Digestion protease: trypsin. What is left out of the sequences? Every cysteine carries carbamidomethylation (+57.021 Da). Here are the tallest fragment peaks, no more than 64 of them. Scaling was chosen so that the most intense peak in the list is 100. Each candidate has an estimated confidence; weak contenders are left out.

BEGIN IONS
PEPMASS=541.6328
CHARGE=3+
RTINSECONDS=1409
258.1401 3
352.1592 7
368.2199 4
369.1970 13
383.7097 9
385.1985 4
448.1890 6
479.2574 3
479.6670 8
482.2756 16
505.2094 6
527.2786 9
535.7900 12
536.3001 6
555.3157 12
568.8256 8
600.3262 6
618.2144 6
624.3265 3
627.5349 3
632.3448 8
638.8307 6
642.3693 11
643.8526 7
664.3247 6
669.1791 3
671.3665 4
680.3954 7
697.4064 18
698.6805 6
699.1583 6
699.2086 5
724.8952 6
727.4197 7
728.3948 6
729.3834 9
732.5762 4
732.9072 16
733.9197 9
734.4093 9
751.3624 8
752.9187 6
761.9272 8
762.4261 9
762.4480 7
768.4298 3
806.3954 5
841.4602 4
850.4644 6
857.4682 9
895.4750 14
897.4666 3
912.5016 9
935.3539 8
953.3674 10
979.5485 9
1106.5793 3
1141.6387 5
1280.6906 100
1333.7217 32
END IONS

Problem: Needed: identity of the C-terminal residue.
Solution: Arginine, R.

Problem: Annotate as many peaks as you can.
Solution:
- y3, 369.1970
- y7 2+, 383.7097
- y4, 482.2756
- b11-NH3 2+, 527.2786
- b11 2+, 535.7900
- y5-NH3, 536.3001
- y10 2+, 568.8256
- b7, 600.3262
- y12-NH3 2+, 632.3448
- y13 2+, 697.4064
- b15 2+, 724.8952
- y14 2+, 732.9072
- y15-NH3 2+, 752.9187
- b9, 857.4682
- y8, 895.4750
- b12, 1141.6387
- y12, 1280.6906

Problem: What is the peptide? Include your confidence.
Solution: TGAIGSLKEVNAIGHR
Reliability: 99%
Other contenders: none found

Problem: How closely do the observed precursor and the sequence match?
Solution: Calculated m/z: 541.6373; error: -8.3 ppm.

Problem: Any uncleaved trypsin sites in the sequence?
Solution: Missed cleavage count: 1; located after K8.

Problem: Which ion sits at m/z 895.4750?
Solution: Peak at m/z 895.4750, assigned y8: the last 8 residues (EVNAIGHR), charge 1+.